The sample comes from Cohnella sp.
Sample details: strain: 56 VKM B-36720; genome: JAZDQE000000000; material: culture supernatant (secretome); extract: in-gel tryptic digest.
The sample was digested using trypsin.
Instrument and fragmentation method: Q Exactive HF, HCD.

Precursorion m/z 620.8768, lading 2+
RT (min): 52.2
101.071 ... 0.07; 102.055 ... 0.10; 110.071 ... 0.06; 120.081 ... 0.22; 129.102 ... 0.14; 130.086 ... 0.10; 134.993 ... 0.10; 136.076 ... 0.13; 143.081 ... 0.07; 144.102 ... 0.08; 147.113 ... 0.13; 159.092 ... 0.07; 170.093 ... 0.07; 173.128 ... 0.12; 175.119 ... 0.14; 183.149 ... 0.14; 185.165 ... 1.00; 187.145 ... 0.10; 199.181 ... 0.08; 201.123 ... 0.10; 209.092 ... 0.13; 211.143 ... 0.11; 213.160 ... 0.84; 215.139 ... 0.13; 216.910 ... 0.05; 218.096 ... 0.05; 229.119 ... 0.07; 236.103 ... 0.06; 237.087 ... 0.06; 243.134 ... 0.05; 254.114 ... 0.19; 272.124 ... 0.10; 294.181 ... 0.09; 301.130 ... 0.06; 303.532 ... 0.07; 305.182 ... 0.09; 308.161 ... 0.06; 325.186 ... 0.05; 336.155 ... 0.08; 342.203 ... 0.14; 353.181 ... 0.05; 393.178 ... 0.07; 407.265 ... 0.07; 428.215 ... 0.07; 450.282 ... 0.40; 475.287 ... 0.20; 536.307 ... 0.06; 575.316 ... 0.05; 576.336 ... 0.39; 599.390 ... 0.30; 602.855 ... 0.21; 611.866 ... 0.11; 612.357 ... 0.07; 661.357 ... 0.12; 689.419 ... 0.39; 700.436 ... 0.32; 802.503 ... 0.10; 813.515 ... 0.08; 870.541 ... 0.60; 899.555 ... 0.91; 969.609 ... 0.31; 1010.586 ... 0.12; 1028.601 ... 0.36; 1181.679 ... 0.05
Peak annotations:
m/z 147.113: y1
m/z 305.182: y3
m/z 475.287: y5
m/z 576.336: y6
m/z 689.419: y7
m/z 802.503: y8
m/z 899.555: y9
m/z 450.282: y9++
m/z 1028.601: y10
m/z 213.160: b2
m/z 342.203: b3
m/z 129.102: y1-H2O
m/z 130.086: y1-NH3
m/z 201.123: y2-NH3
m/z 1010.586: y10-H2O
m/z 185.165: a2
m/z 183.149: int PI-CO
m/z 187.145: int LT-CO
m/z 211.143: int PI
m/z 215.139: int LT
m/z 229.119: int VE
m/z 102.055: imm(E)
Top candidate: LVEPILTGISAK (0.90)
PTMs: none; Theoretical neutral mass: 1239.7438 Da; Error: -3.9 ppm; Bond coverage: 8 of 11; Precursor neutral mass: 1239.739 Da